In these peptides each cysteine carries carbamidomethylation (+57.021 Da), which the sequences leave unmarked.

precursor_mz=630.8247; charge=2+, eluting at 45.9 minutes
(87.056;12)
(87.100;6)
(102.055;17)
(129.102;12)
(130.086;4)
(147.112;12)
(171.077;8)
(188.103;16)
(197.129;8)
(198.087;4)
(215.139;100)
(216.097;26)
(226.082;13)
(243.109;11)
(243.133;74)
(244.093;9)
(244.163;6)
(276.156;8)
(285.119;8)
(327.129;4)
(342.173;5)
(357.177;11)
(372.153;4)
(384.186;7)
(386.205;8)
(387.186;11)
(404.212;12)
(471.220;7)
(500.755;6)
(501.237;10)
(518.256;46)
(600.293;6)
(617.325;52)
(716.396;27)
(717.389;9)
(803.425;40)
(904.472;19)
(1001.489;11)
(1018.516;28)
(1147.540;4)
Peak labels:
m/z 147.112: y1
m/z 276.156: y2
m/z 404.212: y3
m/z 518.256: y4
m/z 617.325: y5
m/z 716.396: y6
m/z 803.425: y7
m/z 904.472: y8
m/z 1018.516: y9
m/z 243.133: b2
m/z 357.177: b3
m/z 129.102: y1-H2O
m/z 130.086: y1-NH3
m/z 386.205: y3-H2O
m/z 387.186: y3-NH3
m/z 600.293: y5-NH3
m/z 1001.489: y9-NH3
m/z 500.755: y9-H2O²⁺
m/z 215.139: a2
m/z 188.103: int(NT-CO)
m/z 198.087: int(NT-H2O)
m/z 216.097: int(NT)
m/z 226.082: int(EN-H2O)
m/z 243.109: int(NQ)
m/z 244.093: int(EN)
m/z 372.153: int(NQE)
m/z 471.220: int(VNQE)
m/z 87.056: imm N
m/z 102.055: imm E
Hits:
#1 LENTSVVNQEK | 99%
PTMs: none
Calculated mass: 1259.6357 Da
Error: -0.7 ppm
Cleavages seen: 9 of 10
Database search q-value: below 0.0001
Species: Glycine max

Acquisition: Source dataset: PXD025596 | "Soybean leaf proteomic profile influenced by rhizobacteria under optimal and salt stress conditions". Taxon: Glycine max. Recorded for this sample: material: leaf; setting: growth chamber, vermiculite; time: 28 days after planting. Proteolysis: trypsin. The experiment used Q Exactive HF as its mass spectrometer.